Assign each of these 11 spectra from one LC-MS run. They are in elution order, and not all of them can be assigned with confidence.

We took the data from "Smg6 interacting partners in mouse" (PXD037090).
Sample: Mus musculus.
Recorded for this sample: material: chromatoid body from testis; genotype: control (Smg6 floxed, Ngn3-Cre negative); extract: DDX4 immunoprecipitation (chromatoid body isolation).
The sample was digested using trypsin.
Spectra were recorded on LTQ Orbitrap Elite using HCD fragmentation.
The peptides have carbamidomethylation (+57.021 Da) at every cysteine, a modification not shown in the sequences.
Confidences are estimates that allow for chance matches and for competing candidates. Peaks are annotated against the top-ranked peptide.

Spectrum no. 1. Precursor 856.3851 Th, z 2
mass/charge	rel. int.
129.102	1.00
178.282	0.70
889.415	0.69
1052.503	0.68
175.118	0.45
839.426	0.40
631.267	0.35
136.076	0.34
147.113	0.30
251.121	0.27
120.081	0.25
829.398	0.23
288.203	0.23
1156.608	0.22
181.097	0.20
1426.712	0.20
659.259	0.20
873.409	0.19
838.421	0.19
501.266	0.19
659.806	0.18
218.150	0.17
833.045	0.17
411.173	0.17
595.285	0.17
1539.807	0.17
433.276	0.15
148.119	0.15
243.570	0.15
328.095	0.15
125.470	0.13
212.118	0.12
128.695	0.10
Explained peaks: immonium F = 120.081, y1-H2O = 129.102, y1 = 147.113, y2 = 218.150, a2 = 251.121, y4 = 433.276, y10^2 = 595.285, a5 = 631.267, b5 = 659.259, y9 = 1052.503
Suggested sequence: FMDQHPEMDFSKAK isolated at M+1
ID confidence: probable
Alternatives: none
Modified residues: none; Calculated monoisotopic mass: 1709.7542 Da; Source protein: Nuclear migration protein nudC (Nudc, O35685)

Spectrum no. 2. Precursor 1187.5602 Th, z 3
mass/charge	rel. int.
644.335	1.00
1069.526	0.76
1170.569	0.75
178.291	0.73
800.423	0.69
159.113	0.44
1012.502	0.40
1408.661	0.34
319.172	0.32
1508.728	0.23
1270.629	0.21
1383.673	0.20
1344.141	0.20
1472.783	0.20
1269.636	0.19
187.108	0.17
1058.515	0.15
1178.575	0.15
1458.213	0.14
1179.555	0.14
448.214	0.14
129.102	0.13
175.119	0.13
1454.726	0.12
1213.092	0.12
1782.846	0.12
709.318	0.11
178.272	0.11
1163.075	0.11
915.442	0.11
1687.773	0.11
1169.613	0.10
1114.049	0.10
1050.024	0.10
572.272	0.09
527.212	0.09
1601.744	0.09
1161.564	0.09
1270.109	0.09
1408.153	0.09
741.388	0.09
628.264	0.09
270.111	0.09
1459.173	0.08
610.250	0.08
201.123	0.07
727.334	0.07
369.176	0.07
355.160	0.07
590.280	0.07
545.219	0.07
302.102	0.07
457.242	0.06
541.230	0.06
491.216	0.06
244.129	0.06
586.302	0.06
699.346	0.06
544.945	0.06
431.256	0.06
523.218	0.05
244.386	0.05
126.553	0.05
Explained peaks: none made
Suggested sequence: no confident match

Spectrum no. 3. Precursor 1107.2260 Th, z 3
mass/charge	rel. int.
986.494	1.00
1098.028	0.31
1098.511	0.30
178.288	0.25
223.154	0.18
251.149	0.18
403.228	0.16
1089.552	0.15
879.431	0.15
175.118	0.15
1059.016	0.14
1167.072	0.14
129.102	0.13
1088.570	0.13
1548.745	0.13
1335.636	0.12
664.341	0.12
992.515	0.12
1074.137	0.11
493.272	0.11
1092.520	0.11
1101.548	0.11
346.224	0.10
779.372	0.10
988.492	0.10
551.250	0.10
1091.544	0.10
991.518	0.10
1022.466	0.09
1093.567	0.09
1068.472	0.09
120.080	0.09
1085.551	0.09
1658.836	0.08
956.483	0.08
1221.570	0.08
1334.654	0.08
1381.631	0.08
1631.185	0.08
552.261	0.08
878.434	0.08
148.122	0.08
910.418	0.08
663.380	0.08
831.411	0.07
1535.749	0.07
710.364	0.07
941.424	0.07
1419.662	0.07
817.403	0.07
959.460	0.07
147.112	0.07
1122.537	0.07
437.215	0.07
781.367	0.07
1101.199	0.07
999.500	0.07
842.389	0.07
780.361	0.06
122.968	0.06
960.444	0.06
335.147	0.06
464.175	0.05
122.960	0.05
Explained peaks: immonium F = 120.080, y1 = 175.118, a2 = 223.154, b2 = 251.149, b3-H2O = 346.224, b4 = 493.272, b15^2 = 879.431, b8 = 986.494, b17^2 = 992.515, b9 = 1085.551, prec-NH3^3 = 1101.199, b20^2 = 1167.072, y12 = 1335.636, y15 = 1658.836
Suggested sequence: HILEHDLQVATHEHPLLFSDPPFSPATNR isolated at M+1
ID confidence: probable
Alternatives: none
Modified residues: none; Calculated monoisotopic mass: 3317.6582 Da; Source protein: Actin-like protein 9 (Actl9, Q8CG27)

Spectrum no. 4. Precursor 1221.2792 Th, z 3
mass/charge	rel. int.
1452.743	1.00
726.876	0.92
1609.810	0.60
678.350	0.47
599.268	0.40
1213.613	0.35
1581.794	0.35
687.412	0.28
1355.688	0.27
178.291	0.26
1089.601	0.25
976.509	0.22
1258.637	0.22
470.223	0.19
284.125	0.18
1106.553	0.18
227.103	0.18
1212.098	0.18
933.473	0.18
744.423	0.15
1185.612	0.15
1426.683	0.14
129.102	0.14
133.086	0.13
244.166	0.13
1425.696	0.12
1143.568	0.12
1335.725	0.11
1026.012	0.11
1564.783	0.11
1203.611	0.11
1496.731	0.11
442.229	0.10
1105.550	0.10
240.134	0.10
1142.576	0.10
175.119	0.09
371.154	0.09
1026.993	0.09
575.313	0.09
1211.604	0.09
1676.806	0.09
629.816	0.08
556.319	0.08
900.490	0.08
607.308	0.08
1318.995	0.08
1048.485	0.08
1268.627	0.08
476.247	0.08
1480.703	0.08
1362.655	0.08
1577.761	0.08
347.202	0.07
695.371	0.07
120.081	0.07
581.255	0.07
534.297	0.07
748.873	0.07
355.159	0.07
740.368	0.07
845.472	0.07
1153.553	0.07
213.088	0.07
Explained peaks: y1 = 175.119, internal PD = 213.088, internal PE = 227.103, internal APD = 284.125, y3 = 347.202, internal APDA = 355.159, internal PESG = 371.154, b8-NH3^2 = 442.229, internal PESGV = 470.223, y4 = 476.247, y5 = 575.313, internal PESGVE = 599.268, b11^2 = 607.308, y11^2 = 629.816, y12^2 = 678.350, y13^2 = 726.876, b14-NH3^2 = 740.368, b14^2 = 748.873, b8 = 900.490, y8 = 933.473, y19^2 = 1026.012, y9 = 1048.485, b10 = 1142.576, y10-H2O = 1143.568, a11 = 1185.612, b11 = 1213.613, y11 = 1258.637, y12 = 1355.688, b13 = 1425.696, y13 = 1452.743, b14 = 1496.731, y14-NH3 = 1564.783, y14 = 1581.794, b15 = 1609.810
Suggested sequence: LSEATRELQNAPDAIPESGVEPPPLDTAWVEATR isolated at M+2
ID confidence: probable
Alternatives: none
Modified residues: none; Calculated monoisotopic mass: 3658.8115 Da; Source protein: COP9 signalosome complex subunit 1 (Gps1, Q99LD4)

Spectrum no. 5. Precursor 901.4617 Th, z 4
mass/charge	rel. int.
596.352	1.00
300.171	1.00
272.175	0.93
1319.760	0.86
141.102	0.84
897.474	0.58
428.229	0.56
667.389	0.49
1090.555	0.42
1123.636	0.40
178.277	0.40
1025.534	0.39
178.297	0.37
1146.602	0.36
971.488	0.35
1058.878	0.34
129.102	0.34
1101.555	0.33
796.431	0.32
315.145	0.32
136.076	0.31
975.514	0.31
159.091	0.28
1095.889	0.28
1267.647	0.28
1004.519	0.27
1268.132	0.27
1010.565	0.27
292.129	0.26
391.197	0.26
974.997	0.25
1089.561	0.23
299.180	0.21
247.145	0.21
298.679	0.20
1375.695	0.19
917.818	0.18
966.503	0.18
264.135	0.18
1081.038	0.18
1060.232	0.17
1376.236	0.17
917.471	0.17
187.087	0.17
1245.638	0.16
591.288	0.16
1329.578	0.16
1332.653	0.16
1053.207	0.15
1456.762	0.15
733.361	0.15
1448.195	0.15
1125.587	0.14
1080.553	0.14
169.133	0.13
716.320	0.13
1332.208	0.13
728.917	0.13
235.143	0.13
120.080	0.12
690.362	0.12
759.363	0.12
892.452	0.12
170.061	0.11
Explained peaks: immonium F = 120.080, immonium Y = 136.076, immonium W = 159.091, internal QY-CO = 264.135, y2 = 272.175, internal QY = 292.129, y5^2 = 298.679, y5^2 13C = 299.180, b2 = 300.171, internal WQ = 315.145, internal QYV = 391.197, b3 = 428.229, b4 = 591.288, y5 = 596.352, y6 = 667.389, b5 = 690.362, y13^2 = 728.917, y7 = 796.431, y8 = 897.474, y17-NH3^2 = 966.503, y25^3 = 971.488, y17^2 = 974.997, y26^3 = 1004.519, y9 = 1010.565, y18^2 = 1025.534, y27^3 = 1058.878, y19-H2O^2 = 1080.553, y19-NH3^2 = 1081.038, y19^2 = 1089.561, y28^3 = 1101.555, y10 = 1123.636, y22^2 = 1267.647, y12 = 1319.760, y25^2 = 1456.762
Suggested sequence: IWQYVYSKDQLQTFSEEHPVLLTEAPLNPR isolated at M+1
ID confidence: favoured
Alternatives: IWQYVYSKDQ(deam)LQTFSEEHPVLLTEAPLNPR [outside chance]; IWQYVYSKDQLQ(deam)TFSEEHPVLLTEAPLNPR [outside chance]
Source protein: Alpha-centractin (Actr1a, P61164)

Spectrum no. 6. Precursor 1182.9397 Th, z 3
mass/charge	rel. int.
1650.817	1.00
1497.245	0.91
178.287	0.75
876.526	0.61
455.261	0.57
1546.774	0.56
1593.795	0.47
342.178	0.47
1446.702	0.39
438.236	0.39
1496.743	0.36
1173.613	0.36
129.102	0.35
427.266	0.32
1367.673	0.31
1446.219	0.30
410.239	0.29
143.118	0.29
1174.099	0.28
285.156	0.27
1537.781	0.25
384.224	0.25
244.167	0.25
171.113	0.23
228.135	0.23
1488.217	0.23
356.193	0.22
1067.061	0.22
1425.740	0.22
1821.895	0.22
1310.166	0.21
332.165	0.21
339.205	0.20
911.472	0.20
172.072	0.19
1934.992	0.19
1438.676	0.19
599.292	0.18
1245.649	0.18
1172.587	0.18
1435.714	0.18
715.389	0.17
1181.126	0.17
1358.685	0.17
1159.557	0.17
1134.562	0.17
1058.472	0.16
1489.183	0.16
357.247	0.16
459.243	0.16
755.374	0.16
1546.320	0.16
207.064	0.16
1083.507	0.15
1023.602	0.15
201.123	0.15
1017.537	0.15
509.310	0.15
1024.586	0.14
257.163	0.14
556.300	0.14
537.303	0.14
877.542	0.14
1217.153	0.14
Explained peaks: y1-H2O = 129.102, a2 = 143.118, b2 = 171.113, internal GN = 172.072, internal VT = 201.123, b3 = 228.135, y2 = 244.167, internal GNI = 285.156, b4 = 342.178, internal VGNI = 384.224, a5 = 427.266, b5-NH3 = 438.236, b5 = 455.261, b6-NH3 = 537.303, y8 = 876.526, y18^2 = 1017.537, y9 = 1023.602, y19^2 = 1067.061, y22^2 = 1245.649, y23^2 = 1310.166, y24-H2O^2 = 1358.685, y24^2 = 1367.673, y26^2 = 1446.702, y27-H2O^2 = 1488.217, b15-NH3 = 1496.743, y27^2 = 1497.245, y28-H2O^2 = 1537.781, y28^2 = 1546.774, y16 = 1821.895, y17 = 1934.992
Suggested sequence: AVGNIVTGTDEQTQVVLN(deam)CDALSHFPALLTHPK
ID confidence: favoured
Alternatives: none

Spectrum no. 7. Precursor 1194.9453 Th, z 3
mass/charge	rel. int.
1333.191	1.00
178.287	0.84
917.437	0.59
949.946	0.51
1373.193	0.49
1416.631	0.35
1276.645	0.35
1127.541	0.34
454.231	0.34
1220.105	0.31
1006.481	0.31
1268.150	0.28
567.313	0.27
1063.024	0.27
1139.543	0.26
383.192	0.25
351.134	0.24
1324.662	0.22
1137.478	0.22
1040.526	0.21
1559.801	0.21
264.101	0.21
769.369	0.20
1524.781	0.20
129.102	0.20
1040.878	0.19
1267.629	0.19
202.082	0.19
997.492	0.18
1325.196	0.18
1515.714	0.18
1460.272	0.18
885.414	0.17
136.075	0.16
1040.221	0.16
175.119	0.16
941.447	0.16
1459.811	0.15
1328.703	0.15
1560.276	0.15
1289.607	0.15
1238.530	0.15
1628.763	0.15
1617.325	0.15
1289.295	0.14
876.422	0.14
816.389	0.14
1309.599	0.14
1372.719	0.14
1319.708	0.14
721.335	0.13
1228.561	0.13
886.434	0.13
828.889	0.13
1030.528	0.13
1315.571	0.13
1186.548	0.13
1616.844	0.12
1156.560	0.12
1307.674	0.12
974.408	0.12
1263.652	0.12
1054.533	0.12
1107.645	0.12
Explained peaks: internal SN = 202.082, y2 = 264.101, y3 = 351.134, internal PGVE = 383.192, internal PGVEA = 454.231, internal PGVEAL = 567.313, b14^2 = 721.335, b7 = 816.389, b17^2 = 828.889, b18-H2O^2 = 876.422, b18^2 = 885.414, y9 = 917.437, b19-NH3^2 = 941.447, b19^2 = 949.946, b20-H2O^2 = 997.492, b20^2 = 1006.481, y10 = 1030.528, b21-NH3^2 = 1054.533, b21^2 = 1063.024, b22^2 = 1127.541, b10 = 1139.543, b24^2 = 1220.105, b25-H2O^2 = 1267.629, b25-NH3^2 = 1268.150, b25^2 = 1276.645, b12-H2O = 1309.599, b26-NH3^2 = 1324.662, y13 = 1328.703, b26^2 = 1333.191, b27-H2O^2 = 1372.719, b27-NH3^2 = 1373.193, b31^2 = 1559.801
Suggested sequence: WGTEDKVSHVSTGGGASLELLEGKILPGVEALSNM isolated at M+1
ID confidence: probable
Alternatives: none
Modified residues: none; Calculated monoisotopic mass: 3580.8083 Da; Source protein: Phosphoglycerate kinase 2 (Pgk2, P09041)

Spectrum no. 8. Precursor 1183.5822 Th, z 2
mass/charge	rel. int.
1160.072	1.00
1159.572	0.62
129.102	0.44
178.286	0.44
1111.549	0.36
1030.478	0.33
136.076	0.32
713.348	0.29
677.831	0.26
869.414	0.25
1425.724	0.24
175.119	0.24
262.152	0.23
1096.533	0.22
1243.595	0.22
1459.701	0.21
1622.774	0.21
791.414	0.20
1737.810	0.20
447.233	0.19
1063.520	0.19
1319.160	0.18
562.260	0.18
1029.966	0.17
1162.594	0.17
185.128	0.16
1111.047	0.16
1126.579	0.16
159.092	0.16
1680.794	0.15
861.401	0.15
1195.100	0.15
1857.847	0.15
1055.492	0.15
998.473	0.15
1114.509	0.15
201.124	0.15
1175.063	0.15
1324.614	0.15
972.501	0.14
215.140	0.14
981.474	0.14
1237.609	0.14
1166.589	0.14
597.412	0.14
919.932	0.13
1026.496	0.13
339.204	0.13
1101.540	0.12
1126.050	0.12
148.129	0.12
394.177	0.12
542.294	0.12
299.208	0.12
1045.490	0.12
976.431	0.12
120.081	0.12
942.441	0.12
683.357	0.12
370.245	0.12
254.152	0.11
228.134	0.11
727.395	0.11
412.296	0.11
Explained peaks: immonium F = 120.081, y1-H2O = 129.102, immonium Y = 136.076, b2 = 201.124, y3 = 394.177, y7 = 791.414, y10 = 1096.533, y11 = 1243.595, y13 = 1459.701, y14 = 1622.774
Suggested sequence: SIDNKALYDTFSAFGNILSCK isolated at M+2
ID confidence: outside chance
Alternatives: KAVAEVEEMCNILSMEGVTVR isolated at M+1 [outside chance]
Another sequence also explains some of the peaks.

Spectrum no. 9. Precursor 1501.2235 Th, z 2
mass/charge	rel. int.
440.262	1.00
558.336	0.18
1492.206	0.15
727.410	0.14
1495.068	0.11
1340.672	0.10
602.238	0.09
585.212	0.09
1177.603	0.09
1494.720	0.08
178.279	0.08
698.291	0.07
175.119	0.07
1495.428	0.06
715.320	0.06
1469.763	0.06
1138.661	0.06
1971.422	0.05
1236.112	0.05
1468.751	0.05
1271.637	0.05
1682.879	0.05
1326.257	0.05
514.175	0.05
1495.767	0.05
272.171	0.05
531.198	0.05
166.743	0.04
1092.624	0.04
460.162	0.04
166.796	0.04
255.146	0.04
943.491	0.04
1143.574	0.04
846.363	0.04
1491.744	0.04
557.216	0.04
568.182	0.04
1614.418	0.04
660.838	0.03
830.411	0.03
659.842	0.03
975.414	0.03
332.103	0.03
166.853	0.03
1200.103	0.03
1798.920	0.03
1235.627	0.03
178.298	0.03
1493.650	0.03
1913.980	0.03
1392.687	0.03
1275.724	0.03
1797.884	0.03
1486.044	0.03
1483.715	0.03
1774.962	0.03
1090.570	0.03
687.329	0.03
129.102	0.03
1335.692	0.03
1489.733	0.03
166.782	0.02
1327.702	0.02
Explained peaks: y1 = 175.119, y2-NH3 = 255.146, y2 = 272.171, b3 = 332.103, y4 = 440.262, b4 = 460.162, b5-NH3 = 514.175, b5 = 531.198, b6-NH3 = 585.212, b6 = 602.238, a7 = 687.329, b7-NH3 = 698.291, b7 = 715.320, y7 = 830.411, b8 = 846.363, y8 = 943.491, b9 = 975.414, y9 = 1090.570, y19^2 = 1143.574, y10 = 1177.603, y20^2 = 1200.103, y21^2 = 1235.627, y11 = 1340.672, y12 = 1468.751, y12 13C = 1469.763, prec-NH3^2 = 1492.206, y14 = 1682.879, y15 = 1797.884
Suggested sequence: CGNQAAIMELDDTLKYSFLQFDPAPR isolated at M+1
ID confidence: secure
Alternatives: none
Modified residues: only the fixed ones; Calculated monoisotopic mass: 2999.4157 Da

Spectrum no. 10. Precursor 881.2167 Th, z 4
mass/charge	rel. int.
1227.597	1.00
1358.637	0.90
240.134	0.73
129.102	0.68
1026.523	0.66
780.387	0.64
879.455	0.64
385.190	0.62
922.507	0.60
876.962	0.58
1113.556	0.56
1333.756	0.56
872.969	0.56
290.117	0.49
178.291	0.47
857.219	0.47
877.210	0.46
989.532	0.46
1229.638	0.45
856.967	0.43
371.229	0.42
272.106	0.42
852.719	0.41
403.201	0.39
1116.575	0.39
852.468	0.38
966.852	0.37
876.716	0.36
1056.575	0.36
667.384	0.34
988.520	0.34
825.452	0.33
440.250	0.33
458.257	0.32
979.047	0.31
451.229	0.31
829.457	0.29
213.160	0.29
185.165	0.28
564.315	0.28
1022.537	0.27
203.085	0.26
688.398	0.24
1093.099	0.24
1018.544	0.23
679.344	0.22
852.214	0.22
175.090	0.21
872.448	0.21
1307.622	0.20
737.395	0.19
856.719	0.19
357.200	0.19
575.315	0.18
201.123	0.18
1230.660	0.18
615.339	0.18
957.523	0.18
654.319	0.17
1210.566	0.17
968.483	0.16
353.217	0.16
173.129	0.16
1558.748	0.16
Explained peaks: y1-H2O = 129.102, y2-NH3 = 201.123, b2-H2O = 240.134, b3-H2O = 353.217, b3 = 371.229, internal SALM = 403.201, b4-H2O = 440.250, b4 = 458.257, y5 = 575.315, y10^2 = 615.339, y6 = 688.398, y12^2 = 737.395, y7 = 825.452, y14^2 = 829.457, prec-H3PO4^4 = 856.719, prec-H3PO4^4 13C = 856.967, prec-H3PO4^4 13C2 = 857.219, y15^2 = 872.969, prec-H2O^4 = 876.716, prec-NH3^4 = 876.962, prec-NH3^4 13C = 877.210, y16^2 = 922.507, b18^2 = 968.483, y17^2 = 979.047, y8 = 988.520, y19^2 = 1093.099, y9 = 1116.575
Suggested sequence: EKISPSTDS(ph)LAKDLIVSALMLIQYHLTQQAK
ID confidence: uncertain
Alternatives: EKISPS(ph)TDSLAKDLIVSALMLIQYHLTQQAK [outside chance]; EKIS(ph)PSTDSLAKDLIVSALMLIQYHLTQQAK [outside chance]; EKISPST(ph)DSLAKDLIVSALMLIQYHLTQQAK [outside chance]
Localization is not certain.

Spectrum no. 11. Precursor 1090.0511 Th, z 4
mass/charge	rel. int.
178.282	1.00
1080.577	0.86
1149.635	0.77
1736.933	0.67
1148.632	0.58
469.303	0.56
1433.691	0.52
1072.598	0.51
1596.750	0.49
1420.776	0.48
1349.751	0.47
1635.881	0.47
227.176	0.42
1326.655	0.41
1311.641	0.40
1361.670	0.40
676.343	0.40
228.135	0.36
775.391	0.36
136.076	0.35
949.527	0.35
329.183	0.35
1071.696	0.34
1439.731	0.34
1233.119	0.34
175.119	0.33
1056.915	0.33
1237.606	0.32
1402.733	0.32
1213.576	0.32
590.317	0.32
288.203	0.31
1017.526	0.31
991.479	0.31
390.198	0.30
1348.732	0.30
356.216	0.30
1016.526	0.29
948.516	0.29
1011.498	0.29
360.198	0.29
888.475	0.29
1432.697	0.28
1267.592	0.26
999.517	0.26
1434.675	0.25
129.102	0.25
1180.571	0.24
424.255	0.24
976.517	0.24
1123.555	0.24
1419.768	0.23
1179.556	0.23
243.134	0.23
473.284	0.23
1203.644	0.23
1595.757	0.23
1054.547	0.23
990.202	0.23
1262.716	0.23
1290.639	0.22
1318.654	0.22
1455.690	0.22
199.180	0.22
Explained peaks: immonium Y = 136.076, y1 = 175.119, y2 = 288.203, y22^2 = 1237.606, y24^2 = 1361.670
Suggested sequence: AAVQTFQNTYQVLAVTFNDTSDQIISGGIDNDIKVWDLR isolated at M+1
ID confidence: uncertain
Alternatives: none